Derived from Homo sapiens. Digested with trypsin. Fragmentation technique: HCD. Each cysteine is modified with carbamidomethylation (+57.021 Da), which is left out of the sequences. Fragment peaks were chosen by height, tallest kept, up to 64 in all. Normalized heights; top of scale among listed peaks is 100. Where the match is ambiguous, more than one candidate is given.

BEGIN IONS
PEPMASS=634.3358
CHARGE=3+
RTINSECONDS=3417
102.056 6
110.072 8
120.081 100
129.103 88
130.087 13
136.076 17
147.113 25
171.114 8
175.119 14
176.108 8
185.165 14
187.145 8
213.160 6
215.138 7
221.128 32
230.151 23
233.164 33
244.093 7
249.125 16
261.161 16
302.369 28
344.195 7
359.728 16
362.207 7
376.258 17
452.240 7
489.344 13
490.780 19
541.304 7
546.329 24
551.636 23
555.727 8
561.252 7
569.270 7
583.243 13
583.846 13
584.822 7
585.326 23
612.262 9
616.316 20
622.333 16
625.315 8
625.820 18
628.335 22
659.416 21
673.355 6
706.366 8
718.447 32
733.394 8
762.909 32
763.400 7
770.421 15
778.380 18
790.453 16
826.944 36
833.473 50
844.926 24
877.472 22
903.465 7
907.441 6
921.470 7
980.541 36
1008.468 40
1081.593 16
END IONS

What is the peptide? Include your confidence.
FTKLNESTFDTQITKK, near certain

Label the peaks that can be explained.
120.081,immonium F
129.103,y1-18
833.473,y7
980.541,y8
826.944,y14(2+)
762.909,y13(2+)
718.447,y6
221.128,a2
147.113,y1
551.636,y14(3+)
230.151,TK internal
628.335,parent-18(3+)
877.472,y15(2+)
490.780,y8(2+)
376.258,y3
359.728,y6(2+)
1081.593,y9
249.125,b2
489.344,y4
130.087,y1-17
187.145,IT-28 internal
706.366,y12(2+)
733.394,b6
215.138,IT internal
452.240,b8-18(2+)
903.465,b8-18
244.093,NE internal
541.304,y9(2+)
584.822,y10(2+)
921.470,b8
102.056,immonium E